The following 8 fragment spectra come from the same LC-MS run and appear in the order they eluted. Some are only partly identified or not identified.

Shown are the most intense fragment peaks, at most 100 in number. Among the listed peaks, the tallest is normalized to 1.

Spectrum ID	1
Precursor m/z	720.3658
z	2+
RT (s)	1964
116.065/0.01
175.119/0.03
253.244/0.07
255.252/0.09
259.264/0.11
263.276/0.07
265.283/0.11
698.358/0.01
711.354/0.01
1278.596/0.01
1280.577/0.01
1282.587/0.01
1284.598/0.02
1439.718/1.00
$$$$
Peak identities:
y1	175.12
parent-18(2+)	711.35
parent	1439.72
Possible sequences: {"[TMTpro]-C[Carbamidomethyl]QVTENTQR": "possible, 60%"}

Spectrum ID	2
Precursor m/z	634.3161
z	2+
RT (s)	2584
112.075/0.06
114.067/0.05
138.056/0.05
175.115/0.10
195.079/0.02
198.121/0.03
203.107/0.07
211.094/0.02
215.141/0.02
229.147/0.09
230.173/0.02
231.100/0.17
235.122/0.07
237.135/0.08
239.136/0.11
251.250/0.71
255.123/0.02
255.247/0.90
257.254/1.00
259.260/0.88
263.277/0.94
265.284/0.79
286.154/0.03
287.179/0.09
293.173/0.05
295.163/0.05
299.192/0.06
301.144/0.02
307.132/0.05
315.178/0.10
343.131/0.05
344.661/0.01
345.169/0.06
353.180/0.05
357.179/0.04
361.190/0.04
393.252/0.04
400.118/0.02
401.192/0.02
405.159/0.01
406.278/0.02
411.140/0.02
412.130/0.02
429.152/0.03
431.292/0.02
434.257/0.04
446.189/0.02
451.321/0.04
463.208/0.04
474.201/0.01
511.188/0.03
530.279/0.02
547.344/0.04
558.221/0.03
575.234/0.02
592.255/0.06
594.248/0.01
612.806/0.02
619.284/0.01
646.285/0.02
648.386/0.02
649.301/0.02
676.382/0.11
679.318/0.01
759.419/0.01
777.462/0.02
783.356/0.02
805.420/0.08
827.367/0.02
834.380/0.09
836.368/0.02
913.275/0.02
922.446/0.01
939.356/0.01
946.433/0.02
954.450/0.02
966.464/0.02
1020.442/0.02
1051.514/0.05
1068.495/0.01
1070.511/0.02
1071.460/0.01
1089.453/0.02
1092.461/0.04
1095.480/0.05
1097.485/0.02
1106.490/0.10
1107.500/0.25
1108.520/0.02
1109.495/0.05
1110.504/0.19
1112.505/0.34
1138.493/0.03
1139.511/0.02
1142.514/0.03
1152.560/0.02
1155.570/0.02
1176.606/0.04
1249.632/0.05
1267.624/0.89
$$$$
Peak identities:
y3	463.21
y4	592.26
y6	834.38
b1	434.26
b2	547.34
b3	676.38
b4	805.42
y2-17	286.15
y3-17	446.19
y4-17	575.23
a3	648.39
parent	1267.62
Possible sequences: {"[TMTpro]-ELEEC[Carbamidomethyl]QR": "probable, 90%"}

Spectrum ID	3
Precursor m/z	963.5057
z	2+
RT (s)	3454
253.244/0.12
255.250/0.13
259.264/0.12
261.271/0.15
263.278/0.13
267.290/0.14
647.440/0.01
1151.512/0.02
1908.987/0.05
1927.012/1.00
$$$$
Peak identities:
y3	647.44
b8	1151.51
Possible sequences: {"[TMTpro]-SNDTDAQDQPVK[TMTpro]": "possible, 60%"}

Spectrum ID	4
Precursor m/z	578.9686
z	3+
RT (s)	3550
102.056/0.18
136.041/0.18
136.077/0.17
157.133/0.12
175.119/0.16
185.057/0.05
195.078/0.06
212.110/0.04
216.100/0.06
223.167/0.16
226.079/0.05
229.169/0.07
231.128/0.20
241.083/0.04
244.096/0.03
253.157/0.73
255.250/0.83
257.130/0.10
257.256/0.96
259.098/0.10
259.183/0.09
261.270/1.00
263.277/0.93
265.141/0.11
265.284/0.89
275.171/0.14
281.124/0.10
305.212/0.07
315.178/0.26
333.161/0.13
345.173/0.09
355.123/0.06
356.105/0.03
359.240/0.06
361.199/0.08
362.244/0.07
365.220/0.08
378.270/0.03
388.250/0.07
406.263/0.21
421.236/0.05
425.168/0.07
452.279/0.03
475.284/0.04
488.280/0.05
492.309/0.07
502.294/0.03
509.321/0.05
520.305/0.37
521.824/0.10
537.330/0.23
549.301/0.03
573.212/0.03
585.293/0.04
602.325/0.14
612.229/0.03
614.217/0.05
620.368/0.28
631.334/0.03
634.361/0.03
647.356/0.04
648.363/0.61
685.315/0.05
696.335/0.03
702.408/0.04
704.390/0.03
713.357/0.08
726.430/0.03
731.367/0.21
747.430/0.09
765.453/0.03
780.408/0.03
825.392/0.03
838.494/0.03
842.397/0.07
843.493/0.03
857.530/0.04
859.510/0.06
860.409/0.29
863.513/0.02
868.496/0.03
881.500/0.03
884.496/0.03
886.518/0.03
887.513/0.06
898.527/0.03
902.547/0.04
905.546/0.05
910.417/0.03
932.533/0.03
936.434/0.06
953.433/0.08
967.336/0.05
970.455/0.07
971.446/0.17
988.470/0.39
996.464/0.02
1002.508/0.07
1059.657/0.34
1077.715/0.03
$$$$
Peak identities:
y1	175.12
y3	359.24
y4	488.28
y5	602.33
y6	731.37
y7	860.41
y8	988.47
b1	406.26
b2	520.31
b3	648.36
b4	747.43
y5-17	585.29
y6-18	713.36
y7-18	842.40
y8-18	970.46
y8-17	971.45
b2-18	502.29
b3-17	631.33
a1	378.27
a2	492.31
a3	620.37
imm E	102.06
intact tag	305.21
Possible sequences: {"[TMTpro]-TNQVQEENEALR": "confident, 99%"}

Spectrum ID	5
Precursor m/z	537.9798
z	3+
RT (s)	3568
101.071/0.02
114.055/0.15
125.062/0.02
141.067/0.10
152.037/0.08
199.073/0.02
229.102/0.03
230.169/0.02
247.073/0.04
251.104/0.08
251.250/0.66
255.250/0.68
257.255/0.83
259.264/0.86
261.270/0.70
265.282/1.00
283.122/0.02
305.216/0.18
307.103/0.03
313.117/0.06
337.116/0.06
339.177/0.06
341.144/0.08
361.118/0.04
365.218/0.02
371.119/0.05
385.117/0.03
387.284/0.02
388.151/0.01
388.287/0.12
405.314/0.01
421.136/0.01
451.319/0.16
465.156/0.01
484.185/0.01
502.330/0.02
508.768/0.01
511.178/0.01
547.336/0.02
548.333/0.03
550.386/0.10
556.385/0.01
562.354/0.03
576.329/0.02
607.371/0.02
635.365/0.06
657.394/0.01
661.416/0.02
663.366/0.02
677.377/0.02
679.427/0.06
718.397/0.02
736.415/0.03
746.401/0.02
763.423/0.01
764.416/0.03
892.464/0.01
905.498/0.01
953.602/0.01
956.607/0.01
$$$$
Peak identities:
y1	451.32
y2	550.39
y3	679.43
y6(2+)	657.39
b1	114.06
y3-18	661.42
imm Q	101.07
Possible sequences: {"[Acetyl]-AGQSDK[TMTpro]EVK[TMTpro]": "probable, 90%"}

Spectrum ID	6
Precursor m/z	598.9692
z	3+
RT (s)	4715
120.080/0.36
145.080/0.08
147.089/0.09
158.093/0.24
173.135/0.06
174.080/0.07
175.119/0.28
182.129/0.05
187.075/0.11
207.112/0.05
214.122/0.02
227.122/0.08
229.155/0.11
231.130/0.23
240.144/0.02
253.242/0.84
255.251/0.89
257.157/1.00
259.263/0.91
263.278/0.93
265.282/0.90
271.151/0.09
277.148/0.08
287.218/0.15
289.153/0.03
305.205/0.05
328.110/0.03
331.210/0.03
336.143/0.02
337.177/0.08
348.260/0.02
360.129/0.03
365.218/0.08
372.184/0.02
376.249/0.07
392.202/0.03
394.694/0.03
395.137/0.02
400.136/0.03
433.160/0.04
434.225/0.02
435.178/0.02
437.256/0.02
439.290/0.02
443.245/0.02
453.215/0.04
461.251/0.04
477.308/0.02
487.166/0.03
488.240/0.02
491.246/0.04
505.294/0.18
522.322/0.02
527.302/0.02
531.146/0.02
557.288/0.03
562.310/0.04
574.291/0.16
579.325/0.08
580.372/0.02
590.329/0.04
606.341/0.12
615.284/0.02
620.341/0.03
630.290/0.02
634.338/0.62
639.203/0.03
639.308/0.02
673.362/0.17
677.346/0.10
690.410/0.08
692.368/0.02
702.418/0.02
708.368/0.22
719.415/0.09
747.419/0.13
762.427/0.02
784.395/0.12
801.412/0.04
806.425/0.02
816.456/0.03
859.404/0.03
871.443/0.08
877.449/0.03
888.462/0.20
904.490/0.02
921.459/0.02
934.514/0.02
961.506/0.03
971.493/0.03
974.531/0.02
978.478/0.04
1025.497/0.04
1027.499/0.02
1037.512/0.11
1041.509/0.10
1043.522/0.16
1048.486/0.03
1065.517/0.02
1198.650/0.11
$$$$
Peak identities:
y1	175.12
y3	331.21
y5	574.29
y6	673.36
y7	801.41
y8	888.46
y9	1048.49
b1	376.25
b2	505.29
b3	634.34
b4	747.42
y1-17	158.09
y2-17	257.16
y7-17	784.40
a1	348.26
a3	606.34
Possible sequences: {"[TMTpro]-AEELC[Carbamidomethyl]SQVNEGVR": "confident, 99%"}

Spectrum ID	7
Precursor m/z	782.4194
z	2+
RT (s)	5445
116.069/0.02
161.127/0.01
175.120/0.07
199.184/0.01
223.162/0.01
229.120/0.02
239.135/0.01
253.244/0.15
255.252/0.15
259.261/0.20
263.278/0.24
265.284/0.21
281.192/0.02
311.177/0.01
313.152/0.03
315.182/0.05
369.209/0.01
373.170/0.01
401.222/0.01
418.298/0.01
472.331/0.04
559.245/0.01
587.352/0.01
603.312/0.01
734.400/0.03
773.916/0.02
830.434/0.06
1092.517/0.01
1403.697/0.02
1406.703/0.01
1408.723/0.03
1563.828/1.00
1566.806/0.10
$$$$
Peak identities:
y1	175.12
y4	472.33
y5	587.35
y7	830.43
b1	418.30
b4	734.40
b7	1092.52
parent-17(2+)	773.92
parent	1563.83
Possible sequences: {"[TMTpro]-LNSDNEDLLAR": "probable, 90%"}

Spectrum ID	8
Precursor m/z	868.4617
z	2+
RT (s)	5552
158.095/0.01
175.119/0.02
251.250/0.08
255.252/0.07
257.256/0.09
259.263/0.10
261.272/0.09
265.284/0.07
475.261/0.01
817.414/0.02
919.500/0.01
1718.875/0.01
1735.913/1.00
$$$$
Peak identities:
y1	175.12
y4	475.26
y7	817.41
b6	919.50
y1-17	158.10
parent	1735.91
Possible sequences: {"[TMTpro]-DTLVADNLDQATR": "probable, 90%"}

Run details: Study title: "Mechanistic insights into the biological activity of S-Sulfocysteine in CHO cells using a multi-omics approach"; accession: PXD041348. This one is from Cricetulus griseus. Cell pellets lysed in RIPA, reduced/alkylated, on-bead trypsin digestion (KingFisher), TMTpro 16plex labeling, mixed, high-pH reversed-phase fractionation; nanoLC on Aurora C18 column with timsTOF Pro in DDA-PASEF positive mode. Sample conditions: run type: fraction series; strain: CHO-K1 GS; material: cells; extract: tryptic peptides, high pH reversed-phase fraction; fraction: fraction 1. Proteins were cut into peptides with trypsin. MS used: timsTOF Pro.